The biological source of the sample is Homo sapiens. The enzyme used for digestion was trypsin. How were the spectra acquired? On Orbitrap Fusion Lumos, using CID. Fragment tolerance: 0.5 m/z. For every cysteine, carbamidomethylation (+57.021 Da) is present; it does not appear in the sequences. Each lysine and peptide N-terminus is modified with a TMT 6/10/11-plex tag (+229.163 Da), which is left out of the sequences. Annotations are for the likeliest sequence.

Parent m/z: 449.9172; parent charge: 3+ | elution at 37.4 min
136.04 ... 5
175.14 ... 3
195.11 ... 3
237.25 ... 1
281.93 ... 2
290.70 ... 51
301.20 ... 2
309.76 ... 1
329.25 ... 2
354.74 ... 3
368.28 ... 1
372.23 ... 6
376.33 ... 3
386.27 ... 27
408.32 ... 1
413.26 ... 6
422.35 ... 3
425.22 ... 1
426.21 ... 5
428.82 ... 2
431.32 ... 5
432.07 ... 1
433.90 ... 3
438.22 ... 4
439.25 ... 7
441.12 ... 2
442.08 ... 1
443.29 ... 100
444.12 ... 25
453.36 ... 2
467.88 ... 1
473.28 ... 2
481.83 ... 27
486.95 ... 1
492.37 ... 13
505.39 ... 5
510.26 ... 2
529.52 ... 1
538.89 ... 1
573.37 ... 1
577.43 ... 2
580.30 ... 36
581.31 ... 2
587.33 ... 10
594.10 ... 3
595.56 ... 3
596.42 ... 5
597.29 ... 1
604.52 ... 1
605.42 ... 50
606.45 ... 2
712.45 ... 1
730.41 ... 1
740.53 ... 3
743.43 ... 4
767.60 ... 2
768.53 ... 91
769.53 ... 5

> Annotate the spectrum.
175.14 [y1+] | 386.27 [y3+] | 443.29 [y4+] | 580.30 [y5+] | 290.70 [y5++] | 743.43 [y6+] | 372.23 [y6++] | 428.82 [y7++] | 510.26 [y8++] | 329.25 [b1+] | 492.37 [b2+] | 605.42 [b3+] | 768.53 [b4+] | 481.83 [b6++] | 301.20 [a1+] | 587.33 [b8++ or b3-H2O+] | 136.04 [imm. Y] | 444.12 [y4+ M+1] | 581.31 [y5+ M+1] | 606.45 [b3+ M+1] | 769.53 [b4+ M+1]

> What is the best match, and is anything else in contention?
VYLYHGPNR (0.99)

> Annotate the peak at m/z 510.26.
That's y8++ at m/z 510.26, in other words the last 8 residues (YLYHGPNR), charge 2+.

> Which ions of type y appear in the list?
y1, y3, y4, y5, y6, y7 and y8.

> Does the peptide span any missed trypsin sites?
Zero missed sites.